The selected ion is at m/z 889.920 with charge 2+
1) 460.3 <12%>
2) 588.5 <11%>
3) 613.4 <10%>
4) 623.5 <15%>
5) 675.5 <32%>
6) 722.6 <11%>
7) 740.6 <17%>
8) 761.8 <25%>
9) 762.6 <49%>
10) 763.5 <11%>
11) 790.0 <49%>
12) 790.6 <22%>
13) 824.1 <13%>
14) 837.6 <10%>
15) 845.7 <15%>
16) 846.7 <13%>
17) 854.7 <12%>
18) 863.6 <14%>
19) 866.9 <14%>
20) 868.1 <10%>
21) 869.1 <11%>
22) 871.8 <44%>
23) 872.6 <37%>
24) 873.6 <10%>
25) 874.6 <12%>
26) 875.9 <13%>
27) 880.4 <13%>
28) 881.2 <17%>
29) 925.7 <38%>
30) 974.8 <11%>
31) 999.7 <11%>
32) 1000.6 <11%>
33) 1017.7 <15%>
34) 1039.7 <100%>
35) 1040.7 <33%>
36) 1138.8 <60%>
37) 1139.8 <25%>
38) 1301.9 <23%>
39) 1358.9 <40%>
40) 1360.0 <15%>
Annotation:
| m/z | ion |
|---|---|
| 460.3 | b5-H2O or y4 |
| 588.5 | y6 |
| 613.4 | a6 |
| 623.5 | b6-H2O |
| 675.5 | y7 |
| 722.6 | b7-H2O |
| 740.6 | b7 |
| 761.8 | y14++ |
| 762.6 | y8 |
| 763.5 | y8 isotope |
| 790.0 | y15++ |
| 837.6 | b8-NH3 |
| 854.7 | b8 |
| 881.2 | parent-H2O++ |
| 925.7 | y9 |
| 999.7 | b9-H2O |
| 1000.6 | b9-NH3 |
| 1017.7 | b9 |
| 1039.7 | y10 |
| 1040.7 | y10 isotope |
| 1138.8 | y11 |
| 1139.8 | y11 isotope |
| 1301.9 | y12 |
| 1358.9 | y13 |
| 1360.0 | y13 isotope |
Putative IDs:
1. SLGYGYVNYSSGADAVR (prob. 0.99)
Chemical formula: C78H115N21O27; Theoretical neutral mass: 1777.8271 Da; Cleavages seen: 10 of 16; Neutral mass: 1777.825 Da; Residues whose order the peaks leave open: S1-L2, G12-R17

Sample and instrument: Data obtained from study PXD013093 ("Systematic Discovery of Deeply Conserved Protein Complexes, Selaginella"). Source organism: Selaginella moellendorffii. The sample: run type: fraction series; material: green tissue; extract: native protein extract, size exclusion chromatography; fraction: SEC fraction 23. The enzyme used for digestion was trypsin. What were the spectra measured on? Orbitrap Fusion Lumos. MS2 resolution: low (0.5 m/z tolerance).